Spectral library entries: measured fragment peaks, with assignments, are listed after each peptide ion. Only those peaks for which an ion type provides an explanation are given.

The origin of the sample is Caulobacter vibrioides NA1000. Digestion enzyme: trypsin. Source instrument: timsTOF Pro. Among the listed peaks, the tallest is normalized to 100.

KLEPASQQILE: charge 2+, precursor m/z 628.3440
[261.15,5] y2
[270.16,4] b5++
[369.20,7] b7-NH3++
[374.23,5] y3
[433.23,3] b8-NH3++
[498.28,23] b9++
[502.28,4] y4
[512.24,8] int(PASQQ)
[539.32,5] b5
[554.82,11] b10++
[555.32,12] b10++ isotope
[625.33,17] int(PASQQI)
[700.36,3] y6-NH3
[754.40,12] b7
[867.47,3] y8-H2O
[882.47,100] b8
[885.47,12] y8
[995.55,33] b9
[996.50,3] y9-H2O
[1014.50,5] y9
[1108.64,3] b10
Reliability: 99%